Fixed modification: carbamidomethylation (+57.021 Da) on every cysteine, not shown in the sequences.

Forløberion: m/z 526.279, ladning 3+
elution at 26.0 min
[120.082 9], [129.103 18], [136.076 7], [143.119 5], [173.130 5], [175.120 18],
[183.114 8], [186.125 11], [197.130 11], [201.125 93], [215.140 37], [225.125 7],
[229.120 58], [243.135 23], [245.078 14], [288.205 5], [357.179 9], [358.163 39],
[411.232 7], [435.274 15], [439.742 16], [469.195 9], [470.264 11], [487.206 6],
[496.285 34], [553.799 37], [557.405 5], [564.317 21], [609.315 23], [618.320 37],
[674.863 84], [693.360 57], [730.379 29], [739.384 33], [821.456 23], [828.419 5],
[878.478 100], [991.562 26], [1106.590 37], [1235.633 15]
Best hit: VELEDLGKEEFLR, confident
PTMs: none | Elemental formula: C70H113N17O24 | Calculated mass: 1575.8144 Da | Explained intensity: 91% | Cleavages seen: 12 of 12 | Protein match: ATP-dependent protease ATPase subunit HslU (hslU, Q1PX11) | Protein positions: 337-349 | Residues whose order the peaks leave open: none
Fragment assignments: 175.120 -> y1 | 288.205 -> y2 | 435.274 -> y3 | 564.317 -> y4 | 693.360 -> y5 | 821.456 -> y6 | 411.232 -> y6²⁺ | 878.478 -> y7 | 439.742 -> y7²⁺ | 991.562 -> y8 | 496.285 -> y8²⁺ | 1106.590 -> y9 | 553.799 -> y9²⁺ | 1235.633 -> y10 | 618.320 -> y10²⁺ | 674.863 -> y11²⁺ | 739.384 -> y12²⁺ | 229.120 -> b2 | 609.315 -> y10-H2O²⁺ | 730.379 -> y12-H2O²⁺ | 201.125 -> a2 | 186.125 -> internal GK | 215.140 -> internal EL-CO | 225.125 -> internal EL-H2O | 243.135 -> internal EL | 245.078 -> internal ED | 358.163 -> internal LED | 487.206 -> internal ELED | 120.082 -> immonium F

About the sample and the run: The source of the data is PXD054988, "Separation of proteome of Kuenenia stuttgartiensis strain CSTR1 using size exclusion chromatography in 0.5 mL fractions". Species sampled: Candidatus Kuenenia stuttgartensis. Recorded for this sample: run type: fraction series; strain: CSTR1; material: cell extract; extract: size exclusion fraction F3 (0.5 mL); fraction: F3. Protease: trypsin. Measured on Orbitrap Fusion (HCD).